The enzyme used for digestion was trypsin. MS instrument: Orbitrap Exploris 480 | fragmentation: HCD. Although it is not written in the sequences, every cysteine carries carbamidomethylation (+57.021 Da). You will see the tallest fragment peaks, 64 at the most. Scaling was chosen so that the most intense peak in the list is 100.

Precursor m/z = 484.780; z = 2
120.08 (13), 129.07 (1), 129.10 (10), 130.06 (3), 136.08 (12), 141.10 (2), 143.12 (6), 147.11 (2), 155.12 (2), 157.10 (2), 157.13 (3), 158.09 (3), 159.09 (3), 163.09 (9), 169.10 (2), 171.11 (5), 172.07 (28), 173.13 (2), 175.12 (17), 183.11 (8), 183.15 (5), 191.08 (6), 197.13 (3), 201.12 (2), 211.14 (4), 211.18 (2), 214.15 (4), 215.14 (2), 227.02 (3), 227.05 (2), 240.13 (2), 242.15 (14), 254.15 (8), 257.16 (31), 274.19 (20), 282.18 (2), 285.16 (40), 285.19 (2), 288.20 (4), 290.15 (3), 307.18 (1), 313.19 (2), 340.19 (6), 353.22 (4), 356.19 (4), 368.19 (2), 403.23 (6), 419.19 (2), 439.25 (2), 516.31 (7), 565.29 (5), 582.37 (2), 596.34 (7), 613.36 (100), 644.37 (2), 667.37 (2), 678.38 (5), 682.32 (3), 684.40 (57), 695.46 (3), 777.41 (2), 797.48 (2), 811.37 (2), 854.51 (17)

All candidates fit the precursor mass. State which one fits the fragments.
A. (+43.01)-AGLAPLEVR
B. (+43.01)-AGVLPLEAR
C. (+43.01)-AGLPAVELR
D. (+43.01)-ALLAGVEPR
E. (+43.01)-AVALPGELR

Choose A, (+43.01)-AGLAPLEVR.

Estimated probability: 90%
Assigned peaks:
m/z 141.10: int(AP-CO)
m/z 143.12: int(GL-CO)
m/z 158.09: y1-NH3
m/z 169.10: int(AP)
m/z 171.11: int(GL)
m/z 172.07: b2
m/z 175.12: y1
m/z 183.15: int(PL-CO)
m/z 211.14: int(PL)
m/z 242.15: int(GLA)
m/z 257.16: a3
m/z 274.19: y2
m/z 282.18: int(LAP)
m/z 285.16: b3
m/z 307.18: y5++
m/z 340.19: int(PLE)
m/z 356.19: b4
m/z 403.23: y3
m/z 439.25: int(PLEV)
m/z 516.31: y4
m/z 596.34: y5-NH3
m/z 613.36: y5
m/z 667.37: y6-NH3
m/z 684.40: y6
m/z 797.48: y7
m/z 854.51: y8